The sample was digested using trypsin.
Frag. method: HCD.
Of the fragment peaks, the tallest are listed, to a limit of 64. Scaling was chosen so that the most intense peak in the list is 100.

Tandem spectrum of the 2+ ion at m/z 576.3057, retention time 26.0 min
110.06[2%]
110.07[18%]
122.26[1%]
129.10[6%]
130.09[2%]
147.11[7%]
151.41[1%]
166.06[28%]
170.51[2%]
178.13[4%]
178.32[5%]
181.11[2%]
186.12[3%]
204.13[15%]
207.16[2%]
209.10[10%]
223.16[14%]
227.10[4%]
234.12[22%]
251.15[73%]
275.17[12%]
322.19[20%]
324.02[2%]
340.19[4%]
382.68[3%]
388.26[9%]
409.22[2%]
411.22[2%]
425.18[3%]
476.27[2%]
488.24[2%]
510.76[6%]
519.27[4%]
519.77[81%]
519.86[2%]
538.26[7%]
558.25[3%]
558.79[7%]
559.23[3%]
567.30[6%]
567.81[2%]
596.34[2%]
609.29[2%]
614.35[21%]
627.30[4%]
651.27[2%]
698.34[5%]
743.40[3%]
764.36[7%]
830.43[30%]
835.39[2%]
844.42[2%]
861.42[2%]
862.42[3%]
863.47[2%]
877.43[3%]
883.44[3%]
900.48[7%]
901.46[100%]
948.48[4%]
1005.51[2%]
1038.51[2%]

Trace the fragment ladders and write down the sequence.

Taking the precursor at m/z 576.3057 with its charge of 2+, we get a neutral mass of 1150.597 Da.

Start at 19.018 (water plus a proton) and follow the y series from the C-terminus:
y1 147.11: +128.09 = K
y2 204.13: +57.02 = G
y3 275.17: +71.04 = A
y4 388.26: +113.09 = L/I
y6 614.35: +226.09 = a gap that could be E + P
y7 743.40: +129.05 = a gap consistent with E
y8 830.43: +87.03 = S
y9 901.46: +71.03 = A
y10 1038.51: +137.05 = H
Remainder from the last y ion to MH+: 113.09 = L/I

b ions read from the N-terminal end; the starting point is a proton (1.007):
b2 251.15: +250.14 = a gap that could be H + L/I
b3 322.19: +71.04 = A
b4 409.22: +87.03 = S
b5 538.26: +129.04 = a gap consistent with E
b7 764.36: +226.10 = a gap that could be E + P
b8 877.43: +113.07 = L/I
b9 948.48: +71.05 = A
b10 1005.51: +57.03 = G
MH+ - H2O - last b ion: 128.08 = K

Sequence with mass gaps: LHAS[129.04][226.10]LAGK. Mass does not tell L from I, so L stands for either.

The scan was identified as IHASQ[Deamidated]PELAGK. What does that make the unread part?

The gap of 129.04 is Q[Deamidated], calculated 129.043.
The gap of 226.10 is PE, calculated 226.095.
Calculated mass 1150.598 Da; observed 1150.597 Da.

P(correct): 0.99
Matched peaks: H immonium = 110.07; y1-H2O = 129.10; y1-NH3 = 130.09; y1 = 147.11; int. HA-CO = 181.11; y2-H2O = 186.12; y2 = 204.13; int. HA = 209.10; a2 = 223.16; int. Q[Deamidated]P = 227.10; b2 = 251.15; y3 = 275.17; b3 = 322.19; int. PEL = 340.19; b7++ = 382.68; y4 = 388.26; b4 = 409.22; int. PELA = 411.22; int. HASQ[Deamidated] = 425.18; y10-H2O++ = 510.76; y10++ = 519.77; b5 = 538.26; precursor-H2O++ = 567.30; y6-H2O = 596.34; y6 = 614.35; y7 = 743.40; b7 = 764.36; y8 = 830.43; b8 = 877.43; y9-H2O = 883.44; y9 = 901.46; b9 = 948.48; b10 = 1005.51; y10 = 1038.51